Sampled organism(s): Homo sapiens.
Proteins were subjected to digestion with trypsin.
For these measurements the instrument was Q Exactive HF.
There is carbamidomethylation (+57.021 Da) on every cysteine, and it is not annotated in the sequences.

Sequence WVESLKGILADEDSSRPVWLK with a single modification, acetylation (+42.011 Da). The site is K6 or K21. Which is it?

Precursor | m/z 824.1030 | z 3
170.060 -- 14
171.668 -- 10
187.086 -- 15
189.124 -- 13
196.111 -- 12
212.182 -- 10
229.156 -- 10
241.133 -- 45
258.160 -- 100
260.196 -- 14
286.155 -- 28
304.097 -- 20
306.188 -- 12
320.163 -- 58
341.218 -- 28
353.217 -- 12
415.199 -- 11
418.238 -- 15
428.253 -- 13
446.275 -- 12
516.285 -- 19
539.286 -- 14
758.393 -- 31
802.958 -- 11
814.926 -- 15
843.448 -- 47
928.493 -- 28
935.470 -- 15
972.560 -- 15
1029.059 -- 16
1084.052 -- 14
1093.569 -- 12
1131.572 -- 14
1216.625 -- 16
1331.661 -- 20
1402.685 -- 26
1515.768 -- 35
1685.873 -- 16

So it is K6: WVESLK(+42.01)GILADEDSSRPVWLK. Evidence: y13++ at 758.393, y15++ at 843.448 and y13 at 1515.768. Fits K6. Does not fit K21.

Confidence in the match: near certain, 99%
Assignments: 258.160 [a2] | 843.448 [y15++] | 1515.768 [y13] | 758.393 [y13++] | 341.218 [int LK(+42.01)G] | 928.493 [y16++] | 286.155 [b2] | 1402.685 [y12] | 1331.661 [y11] | 1216.625 [y10] | 1685.873 [y15] | 972.560 [y8] | 814.926 [y14++] | 1084.052 [y19-H2O++] | 260.196 [y2] | 428.253 [int SLK(+42.01)G] | 446.275 [y3] | 415.199 [b3]